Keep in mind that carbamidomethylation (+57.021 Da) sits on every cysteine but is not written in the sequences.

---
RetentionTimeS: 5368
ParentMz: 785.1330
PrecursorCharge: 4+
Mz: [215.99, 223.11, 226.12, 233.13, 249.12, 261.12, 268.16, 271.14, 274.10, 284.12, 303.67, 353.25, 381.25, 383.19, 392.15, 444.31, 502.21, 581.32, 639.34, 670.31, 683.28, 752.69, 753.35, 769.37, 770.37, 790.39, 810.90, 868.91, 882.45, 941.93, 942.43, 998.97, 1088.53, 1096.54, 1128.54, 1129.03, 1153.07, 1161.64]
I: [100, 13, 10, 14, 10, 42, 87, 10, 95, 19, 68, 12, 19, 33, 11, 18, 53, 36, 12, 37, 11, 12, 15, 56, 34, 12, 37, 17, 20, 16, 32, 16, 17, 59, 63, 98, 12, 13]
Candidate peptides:
#1 TGDLDPAVIPYLM(ox)DNTEDFKTPEDIRR, probability 90%
PTMs: oxidation on M13 | Formula: C136H213N35O48S | Precursor error: +0.2 ppm | Matched intensity: 67% | Backbone bonds with an ion: 9 of 26 | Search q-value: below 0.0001 | Source protein: Acetate kinase (ackA, Q8DS57) | Location: 241-267 | Taxon: Streptococcus mutans | Observed mass: 3136.503 Da | Order not fixed by the main ion series: T1-D3, L4-D5, P6-A7, P10-L12, M13-D14, N15-D18, F19-D24, I25-R27
Interpreted peaks: y3 444.31 | y9 1161.64 | y9(2+) 581.32 | y13(2+) 810.90 | y15(2+) 941.93 | y18(2+) 1128.54 | y18(3+) 752.69 | y19(3+) 790.39 | b3 274.10 | b5 502.21 | b7 670.31 | b8 769.37 | b9 882.45 | y18-CH4SO(2+) 1096.54 | internal PAV 268.16 | internal DPA 284.12 | internal PAVI 381.25 | internal DPAV 383.19 | internal EDF 392.15 | y15(2+) isotope 942.43 | y18(2+) isotope 1129.03

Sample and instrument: Species sampled: Streptococcus mutans serotype C. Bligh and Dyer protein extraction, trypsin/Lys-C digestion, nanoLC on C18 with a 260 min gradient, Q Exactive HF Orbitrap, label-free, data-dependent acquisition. Conditions of this sample: material: cytoplasmic membrane; medium: Terleckyj defined medium; genotype: wild type. Proteolysis: trypsin. Note that the instrument was Q Exactive HF.